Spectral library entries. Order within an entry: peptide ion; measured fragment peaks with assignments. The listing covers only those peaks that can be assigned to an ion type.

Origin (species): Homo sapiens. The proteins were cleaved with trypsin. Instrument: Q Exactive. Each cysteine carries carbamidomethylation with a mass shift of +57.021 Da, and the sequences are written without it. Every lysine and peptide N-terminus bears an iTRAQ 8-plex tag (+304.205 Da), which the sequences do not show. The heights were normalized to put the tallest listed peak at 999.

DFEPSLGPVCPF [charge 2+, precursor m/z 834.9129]
133.0432	82	imm(C(cam))
263.1387	999	y2
405.1580	89	y3-H2O
420.2344	315	b1
423.1668	81	y3
567.2999	122	b2
696.3449	402	b3
880.4265	84	b5
993.5078	112	b6
1050.5311	137	b7
Conf.: 0.99

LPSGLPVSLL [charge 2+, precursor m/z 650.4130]
132.1018	37	y1
224.1035	34	PSG-H2O internal
242.1132	40	PSG internal
245.1864	62	y2
266.1499	523	PVS-H2O internal
284.1604	203	PVS internal
305.2093	130	tag ion
355.1992	49	PSGL internal
390.2978	111	a1
418.2935	999	b1
528.3414	44	y5
641.3886	39	b4-H2O
659.4000	310	b4
744.4913	131	a5
772.4841	546	b5
1037.6232	56	b8-H2O
Conf.: 0.98

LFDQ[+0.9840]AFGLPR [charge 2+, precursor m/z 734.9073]
158.0921	275	y1-NH3
175.1190	618	y1
255.1452	833	y2-NH3
272.1717	427	y2
390.2985	224	a1
418.2934	999	b1
442.2809	202	y4
660.3851	609	y6
680.3940	347	b3
789.4249	870	y7
809.4324	202	b4
880.4586	217	b5
904.4581	413	y8
1051.5229	713	y9
1084.5563	175	b7
Conf.: 0.99